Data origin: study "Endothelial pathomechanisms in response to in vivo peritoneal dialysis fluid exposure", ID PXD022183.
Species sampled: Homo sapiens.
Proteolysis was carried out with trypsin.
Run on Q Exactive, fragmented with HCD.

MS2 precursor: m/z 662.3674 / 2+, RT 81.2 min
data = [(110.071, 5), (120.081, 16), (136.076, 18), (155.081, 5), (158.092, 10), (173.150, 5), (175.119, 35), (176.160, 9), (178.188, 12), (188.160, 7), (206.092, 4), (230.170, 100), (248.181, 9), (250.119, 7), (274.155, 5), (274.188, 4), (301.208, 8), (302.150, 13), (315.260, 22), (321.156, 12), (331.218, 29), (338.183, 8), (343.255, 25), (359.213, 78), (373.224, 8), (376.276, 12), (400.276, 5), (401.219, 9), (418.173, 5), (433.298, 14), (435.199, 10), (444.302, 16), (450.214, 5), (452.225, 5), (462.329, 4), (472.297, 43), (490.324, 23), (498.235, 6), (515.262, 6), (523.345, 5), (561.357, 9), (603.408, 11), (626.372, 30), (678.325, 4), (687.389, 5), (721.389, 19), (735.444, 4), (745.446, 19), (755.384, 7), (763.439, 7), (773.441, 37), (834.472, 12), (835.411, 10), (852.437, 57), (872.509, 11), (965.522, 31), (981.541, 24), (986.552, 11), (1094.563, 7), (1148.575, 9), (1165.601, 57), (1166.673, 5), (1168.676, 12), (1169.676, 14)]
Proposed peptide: [TMT6plex]-ELPGFVNYR
P(correct): 99%
Other candidates: n/a
PTMs: a TMT 6/10/11-plex tag on the N-terminus | Elemental formula: C59[13C]4H95N14[15N]O16 | Theoretical neutral mass: 1322.7186 Da | Precursor mass error: +1.3 ppm | Share of listed intensity explained: 61% | Bonds covered: 8 of 8 | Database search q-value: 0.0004 | Protein match: Interferon-induced GTP-binding protein Mx1 (MX1, P20591) | Protein positions: 444-452 | Organism: Homo sapiens
Labelled peaks: 175.119 (y1), 338.183 (y2), 452.225 (y3), 755.384 (y6), 852.437 (y7), 965.522 (y8), 359.213 (b1), 472.297 (b2), 626.372 (b4), 773.441 (b5), 872.509 (b6), 986.552 (b7), 158.092 (y1-NH3), 321.156 (y2-NH3), 435.199 (y3-NH3), 835.411 (y7-NH3), 331.218 (a1), 444.302 (a2), 745.446 (a5), 155.081 (internal-PG), 302.150 (internal-PGF), 401.219 (internal-PGFV), 515.262 (internal-PGFVN), 678.325 (internal-PGFVNY), 120.081 (immonium F), 136.076 (immonium Y), 230.170 (whole tag)